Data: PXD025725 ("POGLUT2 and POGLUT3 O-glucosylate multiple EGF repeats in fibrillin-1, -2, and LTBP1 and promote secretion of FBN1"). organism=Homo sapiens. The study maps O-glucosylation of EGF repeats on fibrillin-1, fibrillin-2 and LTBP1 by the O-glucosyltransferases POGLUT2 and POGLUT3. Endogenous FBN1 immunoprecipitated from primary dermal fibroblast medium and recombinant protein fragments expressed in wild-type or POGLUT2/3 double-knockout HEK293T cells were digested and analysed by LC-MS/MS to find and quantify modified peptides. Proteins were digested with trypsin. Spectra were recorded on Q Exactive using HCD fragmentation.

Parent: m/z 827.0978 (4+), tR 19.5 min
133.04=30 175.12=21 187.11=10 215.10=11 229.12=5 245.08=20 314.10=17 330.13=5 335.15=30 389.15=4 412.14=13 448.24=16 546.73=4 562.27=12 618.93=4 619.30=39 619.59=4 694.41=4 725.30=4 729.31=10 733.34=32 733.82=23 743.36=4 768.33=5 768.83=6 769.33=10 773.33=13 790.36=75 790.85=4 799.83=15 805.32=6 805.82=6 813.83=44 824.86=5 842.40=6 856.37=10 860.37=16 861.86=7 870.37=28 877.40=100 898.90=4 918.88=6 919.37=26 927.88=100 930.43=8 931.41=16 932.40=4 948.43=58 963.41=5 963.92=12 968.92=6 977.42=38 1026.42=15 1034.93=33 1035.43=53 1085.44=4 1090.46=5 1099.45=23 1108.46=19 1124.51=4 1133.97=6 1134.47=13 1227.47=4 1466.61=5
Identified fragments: 133.04 = a1, 175.12 = y1, 187.11 = int DV-28, 215.10 = int DV, 229.12 = int ID, 245.08 = int DE, 330.13 = int DVD, 335.15 = y2, 412.14 = b3, 448.24 = y3, 562.27 = y4, 618.93 = b15^3, 619.30 = y5, 725.30 = b12-17^2, 729.31 = b6, 733.34 = y6, 733.82 = b12^2, 773.33 = y7-17, 790.36 = y7, 805.32 = b13-17^2, 805.82 = b13-17^2 13C, 813.83 = b13^2, 842.40 = b7, 860.37 = y8-17, 861.86 = b14-17^2, 870.37 = b14^2, 877.40 = y8, 918.88 = b15-18^2, 919.37 = b15-17^2, 927.88 = b15^2, 931.41 = y9-17, 948.43 = y9, 977.42 = b16^2, 1026.42 = b17-17^2, 1034.93 = b17^2, 1035.43 = b17^2 13C, 1090.46 = y10-18, 1099.45 = b18^2, 1108.46 = y10, 1466.61 = b12
Candidate: C[Carbamidomethyl]NHGFILSH[Carbamidomethyl]NNDC[Carbamidomethyl]IDVDEC[Carbamidomethyl]ASGNGNLC[Carbamidomethyl]R (prob. 65%); or C[Carbamidomethyl]NHGFILSHNND[Carbamidomethyl]C[Carbamidomethyl]IDVDEC[Carbamidomethyl]ASGNGNLC[Carbamidomethyl]R (prob. 5%)
The doubt is over which residue is modified.